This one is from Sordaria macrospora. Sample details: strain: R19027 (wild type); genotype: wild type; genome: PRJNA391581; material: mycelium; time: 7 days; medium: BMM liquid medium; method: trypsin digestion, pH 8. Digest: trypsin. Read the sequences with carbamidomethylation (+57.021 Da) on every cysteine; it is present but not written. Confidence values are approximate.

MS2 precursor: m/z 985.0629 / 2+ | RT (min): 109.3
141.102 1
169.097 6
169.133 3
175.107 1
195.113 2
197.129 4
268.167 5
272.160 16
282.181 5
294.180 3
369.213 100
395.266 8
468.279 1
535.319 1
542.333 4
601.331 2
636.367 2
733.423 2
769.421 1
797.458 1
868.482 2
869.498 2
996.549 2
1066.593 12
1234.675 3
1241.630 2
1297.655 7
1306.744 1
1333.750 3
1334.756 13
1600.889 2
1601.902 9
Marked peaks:
y2+ +VG: 175.107
y3+ +P: 272.160
y4+ +P: 369.213
y5+ +V: 468.279
y7+ +PA: 636.367
b2+ +AP: 169.097
b8+: 733.423
b11+ +YGL: 1066.593
b13+ +PA: 1234.675
b14+ +V: 1333.750
a2+: 141.102
internal-PV-CO: 169.133
internal-PP: 195.113
internal-PV: 197.129
internal-PLG: 268.167
internal-LPA: 282.181
internal-PVP: 294.180
internal-PAVPAV: 535.319
internal-PLGYGL: 601.331
Best match: APTPVPLGYGLPAVPAVPPVG (confidence 90%)
Mods: none; Monoisotopic mass: 1968.1084 Da; Precursor error: +1.4 ppm; Matched intensity: 76%; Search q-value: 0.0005; Organism: Sordaria macrospora; Measured neutral mass: 1968.111 Da